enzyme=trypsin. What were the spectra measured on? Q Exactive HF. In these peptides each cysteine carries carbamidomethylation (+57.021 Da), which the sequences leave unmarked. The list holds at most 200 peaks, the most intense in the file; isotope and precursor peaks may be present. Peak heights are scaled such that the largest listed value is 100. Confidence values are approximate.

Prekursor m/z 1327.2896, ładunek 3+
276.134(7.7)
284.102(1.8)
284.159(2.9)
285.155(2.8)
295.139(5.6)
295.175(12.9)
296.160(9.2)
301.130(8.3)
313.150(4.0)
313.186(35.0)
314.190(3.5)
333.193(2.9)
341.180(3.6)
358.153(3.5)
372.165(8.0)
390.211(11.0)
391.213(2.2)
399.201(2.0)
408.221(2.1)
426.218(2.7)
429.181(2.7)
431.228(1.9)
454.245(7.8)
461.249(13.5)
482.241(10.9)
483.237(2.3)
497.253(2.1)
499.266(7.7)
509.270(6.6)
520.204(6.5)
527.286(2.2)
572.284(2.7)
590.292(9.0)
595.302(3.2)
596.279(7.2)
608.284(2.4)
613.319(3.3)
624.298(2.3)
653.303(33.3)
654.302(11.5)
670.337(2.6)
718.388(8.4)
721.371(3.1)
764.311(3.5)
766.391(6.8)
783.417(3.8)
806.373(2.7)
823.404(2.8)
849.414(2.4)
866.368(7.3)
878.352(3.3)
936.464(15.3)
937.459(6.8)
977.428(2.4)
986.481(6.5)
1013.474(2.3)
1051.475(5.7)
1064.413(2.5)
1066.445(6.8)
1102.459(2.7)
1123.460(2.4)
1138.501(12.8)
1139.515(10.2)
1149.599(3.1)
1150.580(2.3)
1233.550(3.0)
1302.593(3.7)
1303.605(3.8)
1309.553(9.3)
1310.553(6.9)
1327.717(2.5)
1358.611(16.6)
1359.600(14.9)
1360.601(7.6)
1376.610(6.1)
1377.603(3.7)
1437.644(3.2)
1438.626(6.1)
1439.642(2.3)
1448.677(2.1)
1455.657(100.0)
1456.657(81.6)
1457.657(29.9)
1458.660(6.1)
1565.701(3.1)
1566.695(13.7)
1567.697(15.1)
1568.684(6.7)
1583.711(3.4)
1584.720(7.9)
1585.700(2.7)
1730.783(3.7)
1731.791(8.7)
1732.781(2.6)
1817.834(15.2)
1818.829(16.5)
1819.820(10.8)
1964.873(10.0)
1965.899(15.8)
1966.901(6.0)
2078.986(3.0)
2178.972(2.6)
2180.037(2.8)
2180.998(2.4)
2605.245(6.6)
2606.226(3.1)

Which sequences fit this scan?
QIAWNGLGYEEDPAGSLTLFSFQPGYSDSMKEAGWK
Confidence in the match: secure, 99%

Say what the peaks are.
| m/z | ion |
|---|---|
| 276.134 | internal-FQ |
| 285.155 | internal-NGL |
| 295.175 | b3-H2O+ |
| 296.160 | b3-NH3+ |
| 301.130 | internal-WN |
| 313.150 | internal-PAGS |
| 313.186 | b3+ |
| 314.190 | b3+ M+1 |
| 333.193 | y2+ |
| 358.153 | internal-WNG |
| 372.165 | internal-AWN |
| 390.211 | y3+ |
| 391.213 | y3+ M+1 |
| 461.249 | y4+ |
| 482.241 | b4-NH3+ |
| 499.266 | b4+ |
| 520.204 | internal-PGYSD |
| 572.284 | y5-H2O+ |
| 590.292 | y5+ |
| 595.302 | b5-H2O+ |
| 596.279 | b5-NH3+ |
| 613.319 | b5+ |
| 653.303 | b6-NH3+ |
| 654.302 | b6-NH3+ M+1 |
| 670.337 | b6+ |
| 718.388 | y6+ |
| 766.391 | b7-NH3+ |
| 783.417 | b7+ |
| 823.404 | b8-NH3+ |
| 849.414 | y7+ |
| 936.464 | y8+ |
| 986.481 | b9-NH3+ |
| 1051.475 | y9+ |
| 1138.501 | y10+ |
| 1358.611 | y12+ |
| 1376.610 | b12+ |
| 1377.603 | b12+ M+1 |
| 1437.644 | y13-H2O+ |
| 1438.626 | y13-NH3+ |
| 1455.657 | y13+ |
| 1456.657 | y13+ M+1 |
| 1457.657 | y13+ M+2 |
| 1458.660 | y13+ M+3 |
| 1565.701 | y14-H2O+ |
| 1566.695 | y14-NH3+ |
| 1567.697 | y14-NH3+ M+1 |
| 1583.711 | y14+ |
| 1584.720 | b15-NH3+ |
| 1730.783 | y15+ |
| 1817.834 | y16+ |
| 1818.829 | y16+ M+1 |
| 1819.820 | y16+ M+2 |
| 1964.873 | y17+ |
| 2178.972 | y19+ |
| 2605.245 | b24-NH3+ |

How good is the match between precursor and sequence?
The deviation from the calculated m/z of 1327.2876 is +1.5 ppm.

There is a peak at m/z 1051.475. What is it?
m/z 1051.475 = y9+; the last 9 residues (DSMKEAGWK), charge 1+.

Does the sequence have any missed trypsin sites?
Missed sites: 1, after K31.